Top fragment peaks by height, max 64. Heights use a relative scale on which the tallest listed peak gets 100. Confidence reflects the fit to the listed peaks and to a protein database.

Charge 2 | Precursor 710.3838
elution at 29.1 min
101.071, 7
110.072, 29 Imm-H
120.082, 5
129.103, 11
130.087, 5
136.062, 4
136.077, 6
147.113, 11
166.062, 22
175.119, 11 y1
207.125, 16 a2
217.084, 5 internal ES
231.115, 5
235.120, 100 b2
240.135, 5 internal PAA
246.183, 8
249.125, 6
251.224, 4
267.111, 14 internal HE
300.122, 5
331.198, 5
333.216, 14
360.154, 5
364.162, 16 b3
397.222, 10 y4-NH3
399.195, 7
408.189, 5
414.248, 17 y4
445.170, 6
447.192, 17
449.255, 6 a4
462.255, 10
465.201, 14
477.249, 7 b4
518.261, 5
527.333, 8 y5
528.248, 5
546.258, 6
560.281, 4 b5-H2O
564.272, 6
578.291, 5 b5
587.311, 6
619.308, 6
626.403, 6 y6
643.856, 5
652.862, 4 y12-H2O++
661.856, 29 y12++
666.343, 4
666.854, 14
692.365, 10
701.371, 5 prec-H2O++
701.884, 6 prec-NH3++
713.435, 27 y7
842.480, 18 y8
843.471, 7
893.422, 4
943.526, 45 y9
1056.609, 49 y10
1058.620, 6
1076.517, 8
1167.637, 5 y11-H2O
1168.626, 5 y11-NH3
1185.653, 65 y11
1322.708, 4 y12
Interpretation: PHELTESVLPAAR, high
Formula: C62H102N18O20 | Error: +0.9 ppm | Explained intensity: 66% | Precursor neutral mass: 1418.753 Da | Order not fixed by the main ion series: P10-A12

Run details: This one is from Saccharomyces cerevisiae. Experimental condition: material: mitochondria; genotype: wild type; method: Orbitrap Exploris 480, DDA positive mode. Proteins were proteolysed with trypsin. Fragmentation was done with HCD.